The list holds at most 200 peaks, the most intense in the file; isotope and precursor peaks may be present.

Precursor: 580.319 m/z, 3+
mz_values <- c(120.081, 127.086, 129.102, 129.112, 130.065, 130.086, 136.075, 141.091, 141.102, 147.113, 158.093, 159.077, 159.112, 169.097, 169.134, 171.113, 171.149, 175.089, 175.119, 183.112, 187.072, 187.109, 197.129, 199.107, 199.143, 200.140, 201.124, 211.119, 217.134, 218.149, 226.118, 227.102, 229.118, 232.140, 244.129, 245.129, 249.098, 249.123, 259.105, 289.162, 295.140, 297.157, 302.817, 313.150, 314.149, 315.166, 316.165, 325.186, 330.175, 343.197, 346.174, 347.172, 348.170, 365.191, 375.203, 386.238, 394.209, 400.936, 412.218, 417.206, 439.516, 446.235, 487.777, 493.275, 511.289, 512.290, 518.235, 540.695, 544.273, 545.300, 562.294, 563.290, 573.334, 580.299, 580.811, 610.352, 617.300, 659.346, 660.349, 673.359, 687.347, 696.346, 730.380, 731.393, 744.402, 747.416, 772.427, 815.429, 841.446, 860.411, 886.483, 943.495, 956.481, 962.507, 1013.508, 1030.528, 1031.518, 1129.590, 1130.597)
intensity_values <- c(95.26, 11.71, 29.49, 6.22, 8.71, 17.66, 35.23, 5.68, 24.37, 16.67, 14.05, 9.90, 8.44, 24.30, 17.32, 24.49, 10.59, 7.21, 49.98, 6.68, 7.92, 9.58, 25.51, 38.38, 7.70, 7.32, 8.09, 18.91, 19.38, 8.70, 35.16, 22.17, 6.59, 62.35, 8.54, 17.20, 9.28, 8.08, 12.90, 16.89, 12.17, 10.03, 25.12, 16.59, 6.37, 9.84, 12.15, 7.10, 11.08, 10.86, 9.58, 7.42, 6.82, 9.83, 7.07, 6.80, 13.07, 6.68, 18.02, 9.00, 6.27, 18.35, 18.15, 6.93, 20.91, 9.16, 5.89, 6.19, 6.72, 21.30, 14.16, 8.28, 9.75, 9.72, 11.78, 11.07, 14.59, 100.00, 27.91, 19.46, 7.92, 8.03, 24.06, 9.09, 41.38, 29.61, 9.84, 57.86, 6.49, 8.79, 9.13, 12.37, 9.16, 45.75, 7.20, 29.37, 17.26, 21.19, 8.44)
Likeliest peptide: VPAGSVVVSGNLPSKDGR - 0.99
Elemental formula: C74H127N23O25
Calculated monoisotopic mass: 1737.9373 Da
Backbone bonds with an ion: 14 of 17
Species: Proteus mirabilis
Measured neutral mass: 1737.935 Da
Residues whose order the peaks leave open: V1-P2, A3-G4, S14-K15
Fragment ions:
* 175.119 = y1
* 232.140 = y2
* 347.172 = y3
* 562.294 = y5
* 659.346 = y6
* 330.175 = y6 2+
* 772.427 = y7
* 886.483 = y8
* 943.495 = y9
* 1030.528 = y10
* 1129.590 = y11
* 197.129 = b2
* 325.186 = b4
* 412.218 = b5
* 511.289 = b6
* 610.352 = b7
* 158.093 = y1-NH3
* 1013.508 = y10-NH3
* 394.209 = b5-H2O
* 493.275 = b6-H2O
* 169.134 = a2
* 226.118 = internal PAG
* 244.129 = internal GSV
* 259.105 = internal SGN
* 313.150 = internal PAGS
* 315.166 = internal AGSV
* 343.197 = internal GSVV
* 129.112 = R immonium
* 512.290 = b6 isotope
* 660.349 = y6 isotope
* 1130.597 = y11 isotope

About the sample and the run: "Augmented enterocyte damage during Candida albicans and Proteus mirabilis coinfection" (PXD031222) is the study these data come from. The study covers Candida albicans and Proteus mirabilis HI4320. Conditions of this sample: strain: HI4320; medium: KBM cell culture medium; treatment: none (unconditioned medium); time: 5 h. For digestion, trypsin was used. Mass spectrometer used: Q Exactive HF.